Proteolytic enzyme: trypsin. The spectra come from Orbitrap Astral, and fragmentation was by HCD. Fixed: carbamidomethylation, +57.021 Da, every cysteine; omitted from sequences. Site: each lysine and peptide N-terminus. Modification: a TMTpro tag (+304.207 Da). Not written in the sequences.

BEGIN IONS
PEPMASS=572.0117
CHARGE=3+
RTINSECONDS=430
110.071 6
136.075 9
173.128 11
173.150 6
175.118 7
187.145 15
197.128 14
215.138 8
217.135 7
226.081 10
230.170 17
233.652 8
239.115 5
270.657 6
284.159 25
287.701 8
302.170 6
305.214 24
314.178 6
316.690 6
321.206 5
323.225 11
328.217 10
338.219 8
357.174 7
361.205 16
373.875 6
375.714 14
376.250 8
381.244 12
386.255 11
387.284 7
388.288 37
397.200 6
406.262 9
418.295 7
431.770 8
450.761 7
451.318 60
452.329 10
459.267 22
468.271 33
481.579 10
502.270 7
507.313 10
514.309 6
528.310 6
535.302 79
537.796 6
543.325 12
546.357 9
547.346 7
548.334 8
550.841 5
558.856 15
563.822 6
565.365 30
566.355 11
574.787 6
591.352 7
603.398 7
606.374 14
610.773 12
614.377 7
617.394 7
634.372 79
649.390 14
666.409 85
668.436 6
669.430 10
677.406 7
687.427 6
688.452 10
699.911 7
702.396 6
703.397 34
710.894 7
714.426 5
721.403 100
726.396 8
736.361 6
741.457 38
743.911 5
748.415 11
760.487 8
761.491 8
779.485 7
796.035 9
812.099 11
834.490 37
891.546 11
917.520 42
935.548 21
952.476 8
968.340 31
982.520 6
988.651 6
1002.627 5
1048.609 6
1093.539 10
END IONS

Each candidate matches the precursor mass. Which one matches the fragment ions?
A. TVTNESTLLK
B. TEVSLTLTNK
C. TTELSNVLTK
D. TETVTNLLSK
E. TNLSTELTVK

B fits best.

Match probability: 99%
What each peak is: int LT-CO (187.145), int LT-H2O (197.128), int LT (215.138), int SLT-H2O (284.159), int SLT (302.170), cleaved tag (305.214), y4-H2O²⁺ (381.244), b1 (406.262), y5-H2O²⁺ (431.770), y1 (451.318), a2 (507.313), b2 (535.302), y2-NH3 (548.334), y2 (565.365), a3 (606.374), b3 (634.372), y3-NH3 (649.390), y3 (666.409), b4-H2O (703.397), b4 (721.403), y4-H2O (761.491), y4 (779.485), b5 (834.490), b6-H2O (917.520), b6 (935.548), b7 (1048.609)